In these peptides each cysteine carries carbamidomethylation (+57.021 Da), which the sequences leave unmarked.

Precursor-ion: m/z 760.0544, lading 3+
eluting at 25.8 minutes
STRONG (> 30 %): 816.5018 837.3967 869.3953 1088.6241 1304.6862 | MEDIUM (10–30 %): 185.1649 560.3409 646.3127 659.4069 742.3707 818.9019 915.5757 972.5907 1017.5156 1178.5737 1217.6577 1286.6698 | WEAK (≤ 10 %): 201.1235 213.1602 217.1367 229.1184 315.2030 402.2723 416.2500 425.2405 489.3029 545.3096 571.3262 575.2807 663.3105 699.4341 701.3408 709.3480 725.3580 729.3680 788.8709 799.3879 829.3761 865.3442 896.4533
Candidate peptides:
- IMGLDLPHGGHLTHGYYTPAK	good, 90%
Modified residues: none | Formula: C104H156N28O28S | Calculated monoisotopic mass: 2277.1365 Da | Precursor error: +2.2 ppm | Share of listed intensity explained: 10% | Cleavages seen: 6 of 20 | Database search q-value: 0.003 | Measured neutral mass: 2277.141 Da | Stretches of unproven order: I1-M2, G3-H8, G9-H14, P19-K21
Marked peaks:
201.1235 → y2-NH3
217.1367 → a2
315.2030 → y3
416.2500 → y4
701.3408 → y13++
725.3580 → y6-NH3
742.3707 → y6
799.3879 → y7
1017.5156 → y19++

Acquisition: In terms of species, the sample is from Polytomella sp. SAG 198.80. Sample conditions: strain: SAG 198.80; material: cells; medium: HBP medium with butyrate (1 gC/L); time: exponential growth phase. The digesting enzyme was trypsin. Measurements were performed with Q Exactive HF as the instrument.